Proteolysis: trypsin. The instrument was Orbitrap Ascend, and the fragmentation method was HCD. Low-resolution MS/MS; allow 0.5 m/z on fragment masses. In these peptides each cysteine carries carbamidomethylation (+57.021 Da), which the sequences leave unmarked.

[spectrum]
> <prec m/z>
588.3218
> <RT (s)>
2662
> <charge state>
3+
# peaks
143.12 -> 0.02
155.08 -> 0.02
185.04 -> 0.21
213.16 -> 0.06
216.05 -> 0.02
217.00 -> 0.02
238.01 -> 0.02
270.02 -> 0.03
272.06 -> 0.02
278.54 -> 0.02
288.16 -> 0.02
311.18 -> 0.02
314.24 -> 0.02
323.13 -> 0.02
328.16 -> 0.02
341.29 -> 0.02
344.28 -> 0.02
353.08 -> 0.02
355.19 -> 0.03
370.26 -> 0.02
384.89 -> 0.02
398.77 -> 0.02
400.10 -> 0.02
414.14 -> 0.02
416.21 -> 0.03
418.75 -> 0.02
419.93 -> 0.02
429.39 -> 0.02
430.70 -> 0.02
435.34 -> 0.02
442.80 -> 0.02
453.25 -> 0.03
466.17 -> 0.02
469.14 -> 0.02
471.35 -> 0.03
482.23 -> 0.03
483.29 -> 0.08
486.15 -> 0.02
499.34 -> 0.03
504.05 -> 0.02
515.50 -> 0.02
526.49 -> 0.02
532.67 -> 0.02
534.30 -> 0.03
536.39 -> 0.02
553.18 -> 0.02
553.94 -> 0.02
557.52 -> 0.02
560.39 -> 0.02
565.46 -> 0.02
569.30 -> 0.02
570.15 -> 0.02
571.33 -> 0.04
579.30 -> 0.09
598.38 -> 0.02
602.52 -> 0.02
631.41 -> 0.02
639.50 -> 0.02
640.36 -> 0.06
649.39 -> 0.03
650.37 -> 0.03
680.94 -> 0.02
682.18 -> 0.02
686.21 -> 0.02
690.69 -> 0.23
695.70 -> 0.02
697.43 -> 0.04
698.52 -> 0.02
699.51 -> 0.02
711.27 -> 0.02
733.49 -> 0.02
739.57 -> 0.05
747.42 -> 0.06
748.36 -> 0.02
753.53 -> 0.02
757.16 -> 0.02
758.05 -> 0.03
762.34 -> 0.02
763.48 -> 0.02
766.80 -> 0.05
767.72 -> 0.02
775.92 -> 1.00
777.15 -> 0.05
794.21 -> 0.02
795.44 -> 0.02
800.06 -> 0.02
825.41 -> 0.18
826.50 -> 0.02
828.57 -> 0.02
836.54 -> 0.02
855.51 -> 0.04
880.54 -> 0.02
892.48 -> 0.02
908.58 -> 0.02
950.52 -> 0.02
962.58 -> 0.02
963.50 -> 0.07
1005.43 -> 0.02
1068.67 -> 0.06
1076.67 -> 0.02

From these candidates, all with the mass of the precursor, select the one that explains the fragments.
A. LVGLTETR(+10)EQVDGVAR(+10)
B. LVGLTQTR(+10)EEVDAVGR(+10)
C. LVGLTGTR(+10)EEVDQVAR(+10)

Option C.

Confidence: confident, 99%
Interpreted peaks: y1 +R(+10) 185.04, y3 +VA 355.19, y4 +Q 483.29, y5 +D 598.38, y6 +V 697.43, y11^2 640.36, y12^2 +T 690.69, y13^2 +L 747.42, y14^2 +G 775.92, y15^2 +V 825.41, b2 +LV 213.16, y6+i 698.52